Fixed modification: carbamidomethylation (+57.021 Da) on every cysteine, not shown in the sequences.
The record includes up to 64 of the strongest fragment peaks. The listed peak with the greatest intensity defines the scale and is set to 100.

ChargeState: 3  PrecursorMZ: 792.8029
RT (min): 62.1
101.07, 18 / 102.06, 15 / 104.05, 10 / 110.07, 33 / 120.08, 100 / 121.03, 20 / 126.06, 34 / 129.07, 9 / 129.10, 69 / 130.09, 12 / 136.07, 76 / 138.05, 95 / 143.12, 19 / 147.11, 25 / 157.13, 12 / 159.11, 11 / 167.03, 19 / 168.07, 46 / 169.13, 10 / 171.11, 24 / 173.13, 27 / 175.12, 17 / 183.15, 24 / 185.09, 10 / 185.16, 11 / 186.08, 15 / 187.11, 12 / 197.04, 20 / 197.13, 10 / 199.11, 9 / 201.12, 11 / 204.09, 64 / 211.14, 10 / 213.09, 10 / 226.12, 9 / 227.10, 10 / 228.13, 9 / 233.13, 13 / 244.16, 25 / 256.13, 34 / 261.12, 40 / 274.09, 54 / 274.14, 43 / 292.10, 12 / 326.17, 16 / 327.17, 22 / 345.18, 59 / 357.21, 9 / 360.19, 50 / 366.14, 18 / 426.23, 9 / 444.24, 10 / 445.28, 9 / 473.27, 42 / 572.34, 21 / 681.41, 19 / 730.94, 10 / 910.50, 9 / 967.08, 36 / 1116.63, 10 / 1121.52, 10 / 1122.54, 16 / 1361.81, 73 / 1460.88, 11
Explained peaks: y(1) 147.11, y(8) 910.50, y(12) 1361.81, y(12)++ 681.41, y(13) 1460.88, y(13)++ 730.94, y(17)++ 967.08, b(3) 274.14, b(4) 345.18, b(5) 444.24, y(1)-H2O 129.10, y(1)-NH3 130.09, y(3)-H2O 357.21, b(3)-H2O 256.13, b(4)-H2O 327.17, b(5)-H2O 426.23, int(VPY) 360.19, int(PYVI) 473.27, int(PYVIV) 572.34, immonium E 102.06, immonium H 110.07, immonium Y 136.07
Interpretation: SSVAVPYVIVPLKIGLHEVEVK 90%
PTMs: none; Calculated monoisotopic mass: 2375.3828 Da; Intensity explained: 43%; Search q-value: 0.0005; Source protein: Complement C3 (C3, Q2UVX4); Protein's organism: Bos taurus; Observed mass: 2375.387 Da

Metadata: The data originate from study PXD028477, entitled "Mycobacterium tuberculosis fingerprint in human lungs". Species listed for the study: Homo sapiens and Mycobacterium tuberculosis H37Rv. The sample: material: exhaled breath condensate; extract: total protein, trypsin digest. Proteolysis: trypsin. Acquisition was done on Q Exactive HF-X.